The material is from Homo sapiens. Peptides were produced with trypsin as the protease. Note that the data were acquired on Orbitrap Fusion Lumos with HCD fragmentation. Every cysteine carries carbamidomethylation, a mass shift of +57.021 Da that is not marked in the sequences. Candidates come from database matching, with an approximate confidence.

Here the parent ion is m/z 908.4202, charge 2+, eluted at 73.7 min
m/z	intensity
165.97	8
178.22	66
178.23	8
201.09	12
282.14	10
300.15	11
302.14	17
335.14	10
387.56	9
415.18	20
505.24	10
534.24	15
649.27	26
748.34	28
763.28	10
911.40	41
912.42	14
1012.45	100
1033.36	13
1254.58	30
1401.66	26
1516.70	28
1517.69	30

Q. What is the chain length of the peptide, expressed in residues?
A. It contains 14 residues.

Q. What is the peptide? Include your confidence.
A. [Acetyl]-ASVDFK[GG]TYVDQACR, probability 99%

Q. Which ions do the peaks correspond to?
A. 534.24 [y4+]; 649.27 [y5+]; 748.34 [y6+]; 911.40 [y7+]; 1012.45 [y8+]; 1254.58 [y9+]; 1401.66 [y10+]; 1516.70 [y11+]; 201.09 [b2+]; 300.15 [b3+]; 415.18 [b4+]; 282.14 [b3-H2O+]; 302.14 [internal SVD]; 505.24 [internal DFK[GG]]

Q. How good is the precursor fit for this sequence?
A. The error is +0.1 ppm, given a calculated m/z of 908.4202.